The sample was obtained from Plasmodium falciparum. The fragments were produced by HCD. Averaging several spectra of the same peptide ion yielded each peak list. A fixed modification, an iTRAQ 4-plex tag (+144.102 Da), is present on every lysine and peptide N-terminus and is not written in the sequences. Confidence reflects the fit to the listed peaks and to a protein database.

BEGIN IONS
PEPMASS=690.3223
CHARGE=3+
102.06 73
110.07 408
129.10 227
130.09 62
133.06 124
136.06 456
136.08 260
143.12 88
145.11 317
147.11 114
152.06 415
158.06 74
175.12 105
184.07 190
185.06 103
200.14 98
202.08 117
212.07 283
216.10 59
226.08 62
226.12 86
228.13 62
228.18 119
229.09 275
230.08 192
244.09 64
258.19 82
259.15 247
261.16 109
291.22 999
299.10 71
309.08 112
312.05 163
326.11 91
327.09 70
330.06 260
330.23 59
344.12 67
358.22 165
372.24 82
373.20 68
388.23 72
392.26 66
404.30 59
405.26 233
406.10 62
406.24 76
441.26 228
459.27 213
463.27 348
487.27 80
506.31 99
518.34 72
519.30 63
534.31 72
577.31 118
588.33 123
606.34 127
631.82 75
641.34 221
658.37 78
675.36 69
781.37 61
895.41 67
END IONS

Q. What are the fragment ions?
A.
ion	m/z
y1 +K	291.22
y2 +D	406.24
y3 +G	463.27
y4 +N	577.31
b1 +N	259.15
b2 +V	358.22
b3 +T	459.27
b4 +F	606.34
y2-H2O	388.23
b3-H2O	441.26
b4-H2O	588.33
b5-H2O	675.36
a2	330.23
internal NND	344.12
tag ion	145.11

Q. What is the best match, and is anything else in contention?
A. NVTFSNNDNNNNNGDK 99%